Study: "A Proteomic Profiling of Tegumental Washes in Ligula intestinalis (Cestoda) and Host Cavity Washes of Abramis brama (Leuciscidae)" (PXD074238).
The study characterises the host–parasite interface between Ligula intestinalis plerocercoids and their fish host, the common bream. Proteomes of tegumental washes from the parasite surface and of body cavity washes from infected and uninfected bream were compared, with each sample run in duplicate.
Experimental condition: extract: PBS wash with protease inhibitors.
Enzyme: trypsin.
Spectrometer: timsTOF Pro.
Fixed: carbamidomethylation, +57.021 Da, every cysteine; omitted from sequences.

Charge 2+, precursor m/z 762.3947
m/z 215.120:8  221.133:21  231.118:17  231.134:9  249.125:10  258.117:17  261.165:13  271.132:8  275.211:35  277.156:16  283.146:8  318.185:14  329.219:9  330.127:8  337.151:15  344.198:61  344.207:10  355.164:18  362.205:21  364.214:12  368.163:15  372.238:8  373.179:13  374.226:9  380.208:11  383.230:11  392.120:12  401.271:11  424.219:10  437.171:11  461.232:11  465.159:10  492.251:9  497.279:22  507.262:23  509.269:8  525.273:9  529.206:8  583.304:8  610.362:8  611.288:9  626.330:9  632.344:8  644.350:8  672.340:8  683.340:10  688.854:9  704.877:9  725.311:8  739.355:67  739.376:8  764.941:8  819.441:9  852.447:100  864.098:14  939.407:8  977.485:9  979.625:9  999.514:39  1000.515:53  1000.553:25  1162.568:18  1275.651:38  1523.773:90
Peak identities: 275.211 -> y2 +KK, 739.355 -> y6, 852.447 -> y7 +L, 999.514 -> y8 +F, 1162.568 -> y9 +Y, 1275.651 -> y10 +L, 688.854 -> y11^2+ +T, 249.125 -> b2 +FT, 362.205 -> b3 +L, 525.273 -> b4 +Y, 672.340 -> b5 +F, 344.198 -> b3-18, 507.262 -> b4-18, 497.279 -> a4, 1523.773 -> precursor, 465.159 -> int(GYED)
Match: FTLYFLGYEDKK [0.99]
Elemental formula: C75H106N14O20
Monoisotopic mass: 1522.7708 Da
Precursor mass error: +2.7 ppm
Intensity explained: 50%
Backbone bonds with an ion: 7 of 11
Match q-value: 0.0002
Neutral mass: 1522.775 Da
Stretches of unproven order: G7-D10